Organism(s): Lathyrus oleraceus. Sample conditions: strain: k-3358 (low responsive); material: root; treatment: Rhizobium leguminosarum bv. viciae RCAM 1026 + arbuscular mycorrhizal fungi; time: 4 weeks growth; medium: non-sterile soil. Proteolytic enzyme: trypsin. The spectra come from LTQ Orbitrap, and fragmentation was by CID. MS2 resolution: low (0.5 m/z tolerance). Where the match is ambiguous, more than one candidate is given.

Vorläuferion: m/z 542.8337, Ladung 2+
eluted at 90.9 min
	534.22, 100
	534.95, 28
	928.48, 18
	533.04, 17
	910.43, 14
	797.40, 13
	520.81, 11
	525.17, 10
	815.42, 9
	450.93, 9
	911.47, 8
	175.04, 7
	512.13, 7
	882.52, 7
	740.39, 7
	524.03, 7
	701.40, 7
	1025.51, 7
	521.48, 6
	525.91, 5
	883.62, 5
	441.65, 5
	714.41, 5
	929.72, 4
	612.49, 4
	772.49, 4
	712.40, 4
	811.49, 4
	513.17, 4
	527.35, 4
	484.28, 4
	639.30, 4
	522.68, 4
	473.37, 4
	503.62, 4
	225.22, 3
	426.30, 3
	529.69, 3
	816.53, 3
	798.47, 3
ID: RLTIQGAGLR
Confidence in the match: high
Next best: nothing close
Molecular formula: C46H85N17O13; Theoretical neutral mass: 1083.6513 Da; Precursor error: +1.4 ppm; Matched intensity: 25%; From protein: Enoyl reductase (ER) domain-containing protein (KIW84_015518, A0A9D5BR15); Location: 275-284; Protein's organism: Pisum sativum
Interpreted peaks: y1 175.04, y5 473.37, b4 484.28, a7 712.40, y7 714.41, b7 740.39, b8 797.40, y8 815.42, y8 13C 816.53, a9 882.52, b9 910.43, y9 928.48